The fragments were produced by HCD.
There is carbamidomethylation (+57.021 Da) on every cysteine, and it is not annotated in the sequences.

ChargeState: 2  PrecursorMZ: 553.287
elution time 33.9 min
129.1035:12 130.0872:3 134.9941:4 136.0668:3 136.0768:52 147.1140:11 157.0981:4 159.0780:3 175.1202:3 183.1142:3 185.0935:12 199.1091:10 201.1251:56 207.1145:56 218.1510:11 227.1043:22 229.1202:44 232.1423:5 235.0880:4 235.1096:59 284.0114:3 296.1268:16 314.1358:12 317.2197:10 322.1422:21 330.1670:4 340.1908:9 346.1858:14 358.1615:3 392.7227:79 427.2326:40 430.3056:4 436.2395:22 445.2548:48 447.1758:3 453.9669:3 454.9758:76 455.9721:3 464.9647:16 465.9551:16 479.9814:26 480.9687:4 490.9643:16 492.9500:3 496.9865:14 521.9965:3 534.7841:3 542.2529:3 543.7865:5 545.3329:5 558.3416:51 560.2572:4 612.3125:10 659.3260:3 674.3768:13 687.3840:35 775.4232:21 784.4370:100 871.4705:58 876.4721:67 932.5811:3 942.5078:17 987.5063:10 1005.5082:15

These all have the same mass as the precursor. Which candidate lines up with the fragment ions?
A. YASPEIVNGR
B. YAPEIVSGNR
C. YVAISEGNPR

Choose A, YASPEIVNGR. The b and y ions that match come to 13 for A, 6 for B and 2 for C.

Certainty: high, 99%
Interpreted peaks: immonium Y (136.0768), int SP-CO (157.0981), int AS (159.0780), y1+ (175.1202), int SP (185.0935), int PE-CO (199.1091), a2+ (207.1145), int PE (227.1043), y2+ (232.1423), b2+ (235.1096), int SPE-H2O (296.1268), int SPE (314.1358), b3+ (322.1422), int PEI (340.1908), y3+ (346.1858), y7++ (392.7227), y8-H2O++ (427.2326), y8++ (436.2395), y4+ (445.2548), y5+ (558.3416), y6+ (687.3840), y7+ (784.4370), y8+ (871.4705), y9+ (942.5078)